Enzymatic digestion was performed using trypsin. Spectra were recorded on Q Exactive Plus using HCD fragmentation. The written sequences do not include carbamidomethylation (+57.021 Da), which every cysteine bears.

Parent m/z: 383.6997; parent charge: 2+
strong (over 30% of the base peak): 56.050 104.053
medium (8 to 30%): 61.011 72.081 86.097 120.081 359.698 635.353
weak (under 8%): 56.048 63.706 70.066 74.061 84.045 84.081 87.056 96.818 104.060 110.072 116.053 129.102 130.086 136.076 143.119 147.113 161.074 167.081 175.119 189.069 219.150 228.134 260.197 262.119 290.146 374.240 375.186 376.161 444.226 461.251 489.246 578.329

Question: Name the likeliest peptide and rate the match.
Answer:
  MGGFNLK, 99%

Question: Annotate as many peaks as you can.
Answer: 147.113 = y1+ | 260.197 = y2+ | 374.240 = y3+ | 578.329 = y5+ | 635.353 = y6+ | 189.069 = b2+ | 129.102 = y1-H2O+ | 130.086 = y1-NH3+ | 161.074 = a2+ | 375.186 = precursor-NH3++ | 228.134 = internal NL | 262.119 = internal FN | 376.161 = internal GGFN | 84.081 = immonium K-NH3 | 86.097 = immonium L/I | 87.056 = immonium N | 104.053 = immonium M | 120.081 = immonium F

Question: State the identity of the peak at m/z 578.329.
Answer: The annotation at m/z 578.329 is y5+, which stands for the last 5 residues (GFNLK), charge 1+.

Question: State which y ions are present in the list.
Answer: y1, y2, y3, y5 and y6.

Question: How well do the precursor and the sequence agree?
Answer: The calculated m/z comes out at 383.6994, for an error of +0.7 ppm.

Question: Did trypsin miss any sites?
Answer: No missed cleavages.